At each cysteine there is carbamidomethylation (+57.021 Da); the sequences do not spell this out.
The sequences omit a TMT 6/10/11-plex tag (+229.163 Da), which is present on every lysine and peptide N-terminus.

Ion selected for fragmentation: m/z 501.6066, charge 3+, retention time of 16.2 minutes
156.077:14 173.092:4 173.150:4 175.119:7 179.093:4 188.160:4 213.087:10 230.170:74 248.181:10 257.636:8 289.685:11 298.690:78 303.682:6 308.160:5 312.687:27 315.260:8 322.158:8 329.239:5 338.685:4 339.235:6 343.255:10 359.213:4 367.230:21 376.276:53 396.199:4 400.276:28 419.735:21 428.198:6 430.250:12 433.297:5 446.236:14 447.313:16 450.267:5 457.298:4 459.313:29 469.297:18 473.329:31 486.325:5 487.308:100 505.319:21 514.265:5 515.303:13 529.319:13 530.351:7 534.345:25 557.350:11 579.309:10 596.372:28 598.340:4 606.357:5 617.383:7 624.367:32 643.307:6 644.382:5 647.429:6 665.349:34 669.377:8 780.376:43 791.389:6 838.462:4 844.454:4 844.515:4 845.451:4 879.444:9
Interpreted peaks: y1+ 376.276, y2+ 505.319, y3+ 665.349, y4+ 780.376, y5+ 879.444, b1+ 343.255, b2+ 400.276, b3+ 487.308, b4+ 624.367, b4++ 312.687, b6+ 838.462, b6++ 419.735, b3-H2O+ 469.297, b4-H2O+ 606.357, b4-H2O++ 303.682, a1+ 315.260, a3+ 459.313, a4+ 596.372, tag ion 230.170
Peptide: IGSHVDCEK
Estimated confidence: confident, 99%
Calculated monoisotopic mass: 1501.7965 Da
Explained intensity: 55%
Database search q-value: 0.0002
Observed mass: 1501.798 Da
Residues whose order the peaks leave open: none

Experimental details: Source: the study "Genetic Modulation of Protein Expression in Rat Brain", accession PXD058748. Taxon: Rattus norvegicus. Sample details: material: whole brain. The proteins were cleaved with trypsin. Precursors were fragmented using HCD; instrument: Orbitrap Fusion.